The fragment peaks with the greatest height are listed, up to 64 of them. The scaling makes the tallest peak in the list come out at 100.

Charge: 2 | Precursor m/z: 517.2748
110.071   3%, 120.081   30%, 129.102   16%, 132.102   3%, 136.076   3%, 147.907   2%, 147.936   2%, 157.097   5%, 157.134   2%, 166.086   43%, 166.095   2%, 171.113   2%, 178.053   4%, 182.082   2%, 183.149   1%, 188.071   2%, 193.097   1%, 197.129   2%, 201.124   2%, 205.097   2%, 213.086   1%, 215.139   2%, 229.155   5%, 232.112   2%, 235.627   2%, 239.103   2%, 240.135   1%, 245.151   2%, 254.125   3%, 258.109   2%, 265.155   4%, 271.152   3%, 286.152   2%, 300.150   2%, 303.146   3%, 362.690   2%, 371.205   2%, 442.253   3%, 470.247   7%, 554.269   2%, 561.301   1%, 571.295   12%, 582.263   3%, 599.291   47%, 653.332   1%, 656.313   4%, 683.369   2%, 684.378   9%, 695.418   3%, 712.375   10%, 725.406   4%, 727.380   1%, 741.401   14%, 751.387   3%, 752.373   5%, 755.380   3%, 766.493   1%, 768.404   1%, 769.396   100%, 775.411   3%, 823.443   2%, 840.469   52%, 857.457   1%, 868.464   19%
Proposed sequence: NRAQEIGVF (confidence 99%)
Modifications: none
Formula: C45H72N14O14
Monoisotopic mass: 1032.5352 Da
Precursor mass error: -0.2 ppm
Explained intensity: 81%
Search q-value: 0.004
Protein: Carboxylesterase type B domain-containing protein (cest-25, Q9BL43)
Residues: 251-259
Termini: one end was not made by the enzyme
Order not shown by the fragments: N1-R2, A3-Q4
Assigned peaks:
110.071   3% = ?, 120.081   30% = F immonium, 129.102   16% = int GV-CO, 132.102   3% = ?, 136.076   3% = ?, 147.907   2% = ?, 147.936   2% = ?, 157.097   5% = int GV, 157.134   2% = ?, 166.086   43% = y1+, 166.095   2% = ?, 171.113   2% = int IG, 178.053   4% = ?, 182.082   2% = ?, 183.149   1% = ?, 188.071   2% = ?, 193.097   1% = ?, 197.129   2% = ?, 201.124   2% = ?, 205.097   2% = ?, 213.086   1% = ?, 215.139   2% = ?, 229.155   5% = ?, 232.112   2% = ?, 235.627   2% = b4++, 239.103   2% = ?, 240.135   1% = ?, 245.151   2% = ?, 254.125   3% = b2-NH3+, 258.109   2% = int QE, 265.155   4% = y2+, 271.152   3% = b2+, 286.152   2% = ?, 300.150   2% = b5++, 303.146   3% = ?, 362.690   2% = ?, 371.205   2% = ?, 442.253   3% = a4+, 470.247   7% = b4+, 554.269   2% = ?, 561.301   1% = ?, 571.295   12% = a5+, 582.263   3% = b5-NH3+, 599.291   47% = b5+, 653.332   1% = ?, 656.313   4% = ?, 683.369   2% = ?, 684.378   9% = a6+, 695.418   3% = ?, 712.375   10% = b6+, 725.406   4% = ?, 727.380   1% = ?, 741.401   14% = a7+, 751.387   3% = b7-H2O+, 752.373   5% = b7-NH3+, 755.380   3% = ?, 766.493   1% = ?, 768.404   1% = ?, 769.396   100% = b7+, 775.411   3% = ?, 823.443   2% = ?, 840.469   52% = a8+, 857.457   1% = ?, 868.464   19% = b8+

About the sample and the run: Species: Caenorhabditis elegans. The sample: strain: syp-4::ha(ie29); gfp::cosa-1(meIs8); genotype: HA-tagged SYP-4, GFP-tagged COSA-1; material: meiotic nuclei from germline; time: young adult (48 hours after L1); medium: peptone-enriched nematode growth medium with E. coli OP50; treatment: bait: anti-HA antibody (SYP-4::HA); extract: anti-HA immunoprecipitation, in-gel digestion. For digestion, chymotrypsin was used.